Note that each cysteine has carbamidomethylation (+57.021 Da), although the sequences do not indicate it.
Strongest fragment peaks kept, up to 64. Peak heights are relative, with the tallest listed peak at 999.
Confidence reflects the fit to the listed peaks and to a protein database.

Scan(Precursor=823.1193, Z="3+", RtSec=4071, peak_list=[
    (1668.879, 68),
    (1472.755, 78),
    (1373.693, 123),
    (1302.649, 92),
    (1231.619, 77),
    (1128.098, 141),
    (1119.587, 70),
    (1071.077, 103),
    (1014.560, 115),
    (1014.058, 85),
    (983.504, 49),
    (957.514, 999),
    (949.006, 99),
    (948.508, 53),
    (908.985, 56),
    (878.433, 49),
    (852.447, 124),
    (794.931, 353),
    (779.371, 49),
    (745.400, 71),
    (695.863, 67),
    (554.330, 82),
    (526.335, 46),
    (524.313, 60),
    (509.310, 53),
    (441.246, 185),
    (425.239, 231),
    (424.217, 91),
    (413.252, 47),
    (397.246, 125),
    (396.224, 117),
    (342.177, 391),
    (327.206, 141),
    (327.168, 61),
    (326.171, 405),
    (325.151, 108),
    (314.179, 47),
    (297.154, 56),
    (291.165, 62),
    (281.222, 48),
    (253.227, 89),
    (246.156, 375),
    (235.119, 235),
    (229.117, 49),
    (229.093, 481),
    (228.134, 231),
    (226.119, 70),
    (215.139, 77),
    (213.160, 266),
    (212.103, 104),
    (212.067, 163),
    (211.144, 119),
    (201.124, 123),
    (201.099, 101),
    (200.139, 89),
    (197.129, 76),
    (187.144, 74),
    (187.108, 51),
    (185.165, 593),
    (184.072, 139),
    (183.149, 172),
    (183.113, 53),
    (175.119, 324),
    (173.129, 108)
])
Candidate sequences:
* VINNLPLDVVAATFNLQRNEAR | secure
Modifications: none | Elemental formula: C108H179N33O33 | Monoisotopic mass: 2466.3343 Da | Precursor mass error: +0.7 ppm | Intensity explained: 77% | Backbone bonds with an ion: 11 of 21 | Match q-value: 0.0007 | Precursor neutral mass: 2466.336 Da | Specificity: one end was not made by the enzyme
Ion assignments: 957.514 is y17(2+) | 185.165 is a2 | 229.093 is int NN | 326.171 is int PLD | 342.177 is int INN | 246.156 is y2 | 794.931 is y14(2+) | 175.119 is y1 | 213.160 is b2 | 425.239 is int PLDV | 228.134 is int IN | 441.246 is b4 | 183.149 is int LP-28 | 327.206 is b3 | 1128.098 is y20(2+) | 852.447 is y15(2+) | 201.124 is int LD-28 | 1373.693 is y12-17 | 211.144 is int LP | 1014.560 is y18(2+) 13C | 1071.077 is y19(2+) | 201.099 is int NN-28 | 949.006 is y17-17(2+) | 1302.649 is y11-17 | 424.217 is b4-17 | 200.139 is int IN-28 | 1014.058 is y18(2+) | 554.330 is b5 | 1472.755 is y13-17 | 1231.619 is y10-17 | 745.400 is y13(2+) | 1119.587 is y20-17(2+) | 695.863 is y12(2+) | 908.985 is y16(2+) | 948.508 is y17-18(2+) | 229.117 is int LD | 983.504 is y8-17 | 413.252 is a4 | 526.335 is a5

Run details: Proteins were cut into peptides with trypsin. Precursors were fragmented using HCD.